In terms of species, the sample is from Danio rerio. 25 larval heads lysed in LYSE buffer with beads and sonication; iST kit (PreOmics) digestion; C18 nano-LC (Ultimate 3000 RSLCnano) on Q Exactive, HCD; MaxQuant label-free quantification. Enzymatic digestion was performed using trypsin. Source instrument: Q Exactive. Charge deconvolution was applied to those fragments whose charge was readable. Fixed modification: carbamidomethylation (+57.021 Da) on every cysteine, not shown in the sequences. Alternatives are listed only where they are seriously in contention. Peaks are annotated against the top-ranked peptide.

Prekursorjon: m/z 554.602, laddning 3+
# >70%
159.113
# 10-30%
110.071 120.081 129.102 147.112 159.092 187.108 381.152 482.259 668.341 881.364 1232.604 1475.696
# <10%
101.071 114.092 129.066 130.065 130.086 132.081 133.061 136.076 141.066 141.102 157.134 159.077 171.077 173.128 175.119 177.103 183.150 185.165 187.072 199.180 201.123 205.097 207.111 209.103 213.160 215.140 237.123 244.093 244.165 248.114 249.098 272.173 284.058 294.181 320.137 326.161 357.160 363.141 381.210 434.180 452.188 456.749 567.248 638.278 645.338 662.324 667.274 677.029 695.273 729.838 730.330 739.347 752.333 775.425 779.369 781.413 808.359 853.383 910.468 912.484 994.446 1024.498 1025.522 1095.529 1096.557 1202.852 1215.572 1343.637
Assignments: 159.113 a2 | 668.341 y5 | 110.071 H immonium | 120.081 F immonium | 187.108 b2 | 1475.696 y12 | 1232.604 y10 | 147.112 y1 | 159.092 W immonium | 482.259 y4 | 381.152 int. DQH | 881.364 b8 | 129.102 y1-H2O | 381.210 y3 | 294.181 y2 | 130.086 y1-NH3 | 1095.529 y9 | 1343.637 y11-NH3 | 1024.498 y8 | 452.188 int. DQHA | 729.838 y12-NH3++ | 209.103 int. HA | 781.413 y6 | 1215.572 y10-NH3 | 326.161 y5-NH3++ | 994.446 b9 | 752.333 b7 | 638.278 b6 | 244.093 int. DQ | 567.248 b5 | 853.383 a8 | 779.369 y13-NH3++ | 910.468 y7 | 101.071 Q immonium
Possible peptides:
1. SVDQHANEIWTSFK	very high, 99%
PTMs: none; Calculated mass: 1660.7845 Da; Matched intensity: 77%; Backbone bonds with an ion: 11 of 13; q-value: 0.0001; Protein match: Enolase-phosphatase E1 (si:ch211-137a8.4, X1WH50); Protein positions: 375-388; Measured neutral mass: 1660.784 Da; Order not shown by the fragments: S1-V2, D3-Q4